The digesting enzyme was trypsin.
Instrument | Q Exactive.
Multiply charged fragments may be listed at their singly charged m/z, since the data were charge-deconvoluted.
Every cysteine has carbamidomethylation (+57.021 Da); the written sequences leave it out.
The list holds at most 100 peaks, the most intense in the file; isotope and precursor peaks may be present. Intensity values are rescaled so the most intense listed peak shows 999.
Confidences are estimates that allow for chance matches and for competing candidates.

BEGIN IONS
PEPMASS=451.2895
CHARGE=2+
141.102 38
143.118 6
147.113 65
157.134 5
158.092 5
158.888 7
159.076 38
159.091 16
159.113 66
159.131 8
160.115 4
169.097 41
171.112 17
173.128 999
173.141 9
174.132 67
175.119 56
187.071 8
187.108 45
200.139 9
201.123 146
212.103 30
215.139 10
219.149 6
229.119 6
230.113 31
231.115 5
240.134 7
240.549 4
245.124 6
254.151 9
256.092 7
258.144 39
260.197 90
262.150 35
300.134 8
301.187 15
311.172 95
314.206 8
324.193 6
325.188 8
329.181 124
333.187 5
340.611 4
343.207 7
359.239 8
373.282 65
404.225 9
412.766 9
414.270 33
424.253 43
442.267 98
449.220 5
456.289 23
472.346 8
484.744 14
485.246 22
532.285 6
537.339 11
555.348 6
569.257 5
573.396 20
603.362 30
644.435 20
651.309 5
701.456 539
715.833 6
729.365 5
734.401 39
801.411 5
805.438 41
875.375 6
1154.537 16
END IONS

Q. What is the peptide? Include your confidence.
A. SLGATVILK
Conf.: 99%
Lower-ranked matches: none close

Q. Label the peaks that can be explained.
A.
m/z 173.128: a2+
m/z 701.456: y7+
m/z 201.123: b2+
m/z 329.181: b4+
m/z 311.172: b4-H2O+
m/z 260.197: y2+
m/z 174.132: a2+ 13C
m/z 147.113: y1+
m/z 373.282: y3+
m/z 258.144: b3+
m/z 230.113: internal GAT
m/z 212.103: internal GAT-H2O
m/z 573.396: y5+
m/z 644.435: y6+
m/z 171.112: internal LG
m/z 301.187: a4+
m/z 472.346: y4+
m/z 314.206: y6-NH3++
m/z 240.134: b3-H2O+
m/z 143.118: internal LG-CO
m/z 231.115: internal GAT 13C

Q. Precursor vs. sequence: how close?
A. Calculation gives m/z 451.2895, hence an error of 0.0 ppm.